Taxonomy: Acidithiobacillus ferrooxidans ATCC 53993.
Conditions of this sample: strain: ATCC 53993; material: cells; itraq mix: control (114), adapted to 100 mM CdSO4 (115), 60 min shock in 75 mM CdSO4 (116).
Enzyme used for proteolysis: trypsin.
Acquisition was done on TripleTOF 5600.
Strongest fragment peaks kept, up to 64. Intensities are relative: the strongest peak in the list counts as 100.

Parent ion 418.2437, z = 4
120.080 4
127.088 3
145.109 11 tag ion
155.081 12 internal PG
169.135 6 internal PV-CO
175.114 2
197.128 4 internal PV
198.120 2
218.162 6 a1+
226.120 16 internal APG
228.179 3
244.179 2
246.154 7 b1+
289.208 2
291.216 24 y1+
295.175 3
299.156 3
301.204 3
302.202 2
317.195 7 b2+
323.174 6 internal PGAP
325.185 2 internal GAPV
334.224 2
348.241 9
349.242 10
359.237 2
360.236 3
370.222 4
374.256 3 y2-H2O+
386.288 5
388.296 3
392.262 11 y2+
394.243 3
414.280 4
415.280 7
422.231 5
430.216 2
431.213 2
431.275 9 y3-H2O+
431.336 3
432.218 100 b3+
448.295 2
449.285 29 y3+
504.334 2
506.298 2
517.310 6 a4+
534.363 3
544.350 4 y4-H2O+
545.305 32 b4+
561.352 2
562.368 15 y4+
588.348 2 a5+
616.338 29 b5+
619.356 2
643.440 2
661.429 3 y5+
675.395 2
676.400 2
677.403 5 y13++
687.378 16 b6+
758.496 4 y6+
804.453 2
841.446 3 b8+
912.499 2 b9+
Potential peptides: {"[+144.1021]-TADIAAPGAPVIGTK[+144.1021]": "99%"}
Modified residues: an iTRAQ 4-plex tag on the N-terminus and an iTRAQ 4-plex tag on K15
Elemental formula: C69[13C]6H128N18[15N]2O22
Calculated monoisotopic mass: 1668.9654 Da
Explained intensity: 77%
Bond coverage: 13 of 14
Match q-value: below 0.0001
Organism: Acidithiobacillus ferrooxidans
Precursor neutral mass: 1668.946 Da